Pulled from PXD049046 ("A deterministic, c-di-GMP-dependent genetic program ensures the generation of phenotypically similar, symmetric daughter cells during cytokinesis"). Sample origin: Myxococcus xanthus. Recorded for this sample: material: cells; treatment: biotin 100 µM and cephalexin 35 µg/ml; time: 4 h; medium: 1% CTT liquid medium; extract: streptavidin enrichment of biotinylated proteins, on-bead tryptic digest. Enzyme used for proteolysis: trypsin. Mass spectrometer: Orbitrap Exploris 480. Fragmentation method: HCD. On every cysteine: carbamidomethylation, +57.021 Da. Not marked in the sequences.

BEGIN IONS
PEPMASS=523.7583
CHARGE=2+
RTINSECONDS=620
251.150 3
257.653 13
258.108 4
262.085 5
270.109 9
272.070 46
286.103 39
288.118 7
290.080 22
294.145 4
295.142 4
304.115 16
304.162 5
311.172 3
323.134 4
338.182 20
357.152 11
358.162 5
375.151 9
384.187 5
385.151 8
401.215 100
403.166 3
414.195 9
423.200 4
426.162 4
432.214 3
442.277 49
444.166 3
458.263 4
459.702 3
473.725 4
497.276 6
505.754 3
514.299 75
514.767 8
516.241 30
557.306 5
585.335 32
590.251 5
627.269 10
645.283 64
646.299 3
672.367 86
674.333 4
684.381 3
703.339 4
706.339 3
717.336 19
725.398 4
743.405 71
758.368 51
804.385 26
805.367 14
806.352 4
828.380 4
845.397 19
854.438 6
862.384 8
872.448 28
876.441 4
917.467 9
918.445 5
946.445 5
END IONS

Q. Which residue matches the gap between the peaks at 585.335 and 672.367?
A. Gap of 87.032 observed, consistent with residue mass 87.032 for serine (S).

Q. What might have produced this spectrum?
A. SSEASAPLER (confident)

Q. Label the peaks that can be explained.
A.
  304.162 y2
  514.299 y4
  585.335 y5
  672.367 y6
  743.405 y7
  872.448 y8
  304.115 b3
  375.151 b4
  497.276 y4-NH3
  725.398 y7-H2O
  854.438 y8-H2O
  286.103 b3-H2O
  270.109 internal SEA-H2O
  288.118 internal SEA

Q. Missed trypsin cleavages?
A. There are none.

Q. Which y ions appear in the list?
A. y2, y4, y5, y6, y7 and y8.